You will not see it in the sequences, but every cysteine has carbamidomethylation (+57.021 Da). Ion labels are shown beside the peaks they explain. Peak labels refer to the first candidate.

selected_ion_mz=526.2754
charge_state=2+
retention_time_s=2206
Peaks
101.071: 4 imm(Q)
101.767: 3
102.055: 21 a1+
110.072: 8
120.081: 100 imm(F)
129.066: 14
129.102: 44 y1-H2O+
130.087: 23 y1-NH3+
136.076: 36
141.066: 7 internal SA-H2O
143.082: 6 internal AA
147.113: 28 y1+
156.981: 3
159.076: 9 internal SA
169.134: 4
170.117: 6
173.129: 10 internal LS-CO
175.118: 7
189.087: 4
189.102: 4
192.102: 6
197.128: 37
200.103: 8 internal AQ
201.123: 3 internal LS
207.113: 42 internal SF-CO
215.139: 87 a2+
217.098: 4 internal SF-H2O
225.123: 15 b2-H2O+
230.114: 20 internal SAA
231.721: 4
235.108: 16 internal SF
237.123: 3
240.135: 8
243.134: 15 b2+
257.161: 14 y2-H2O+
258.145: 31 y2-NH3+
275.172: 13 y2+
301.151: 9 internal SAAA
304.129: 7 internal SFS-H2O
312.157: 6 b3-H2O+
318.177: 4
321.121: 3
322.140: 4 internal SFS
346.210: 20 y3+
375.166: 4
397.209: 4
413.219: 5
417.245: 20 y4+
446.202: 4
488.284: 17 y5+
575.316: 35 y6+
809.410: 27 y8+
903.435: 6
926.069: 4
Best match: ELSFSAAAQK 99%
Mods: none | Share of listed intensity explained: 79% | Cleavages seen: 7 of 9 | Observed mass: 1050.536 Da

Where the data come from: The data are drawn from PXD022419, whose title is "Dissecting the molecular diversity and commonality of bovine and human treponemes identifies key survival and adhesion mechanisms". Proteins were digested with trypsin. The instrument was Q Exactive.